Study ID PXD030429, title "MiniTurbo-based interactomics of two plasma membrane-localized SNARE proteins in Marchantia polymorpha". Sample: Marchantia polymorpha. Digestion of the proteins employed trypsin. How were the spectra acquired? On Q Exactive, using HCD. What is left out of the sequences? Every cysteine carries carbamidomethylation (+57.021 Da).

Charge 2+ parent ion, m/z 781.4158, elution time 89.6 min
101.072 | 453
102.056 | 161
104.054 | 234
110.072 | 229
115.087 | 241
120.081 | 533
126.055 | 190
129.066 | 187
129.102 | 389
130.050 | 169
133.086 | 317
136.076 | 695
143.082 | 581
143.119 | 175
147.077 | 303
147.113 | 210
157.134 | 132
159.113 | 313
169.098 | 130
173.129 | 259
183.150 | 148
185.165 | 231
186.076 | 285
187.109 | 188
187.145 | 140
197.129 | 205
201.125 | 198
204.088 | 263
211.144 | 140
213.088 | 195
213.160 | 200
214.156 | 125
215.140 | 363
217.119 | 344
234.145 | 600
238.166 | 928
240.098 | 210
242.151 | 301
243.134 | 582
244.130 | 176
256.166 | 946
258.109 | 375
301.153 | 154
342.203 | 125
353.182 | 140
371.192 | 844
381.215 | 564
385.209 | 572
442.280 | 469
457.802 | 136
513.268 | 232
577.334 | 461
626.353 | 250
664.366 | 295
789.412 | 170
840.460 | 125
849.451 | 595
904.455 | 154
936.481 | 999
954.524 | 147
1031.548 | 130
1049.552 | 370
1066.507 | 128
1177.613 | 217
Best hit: [Carbamyl]-VLEQLSGQSPVFSK (0.90)
PTMs: carbamylation on the N-terminus | Elemental formula: C69H112N18O23 | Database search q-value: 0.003 | Neutral mass: 1560.817 Da | Stretches of unproven order: G7-Q8, P10-V11
Marked peaks: 101.072: immonium Q, 102.056: immonium E, 115.087: a1, 120.081: immonium F, 129.102: y1-H2O, 143.082: b1, 147.113: y1, 173.129: LS-CO internal, 197.129: PV internal, 201.125: LS internal, 214.156: QL-CO internal, 215.140: LE-CO internal, 217.119: y2-NH3, 234.145: y2, 240.098: EQ-H2O internal, 242.151: QL internal, 243.134: LE internal, 256.166: b2, 258.109: EQ internal, 353.182: LEQ-H2O internal, 371.192: LEQ internal, 381.215: y3, 385.209: b3, 513.268: b4, 577.334: y5, 626.353: b5, 664.366: y6, 849.451: y8, 936.481: y9, 1031.548: y10-H2O, 1049.552: y10, 1177.613: y11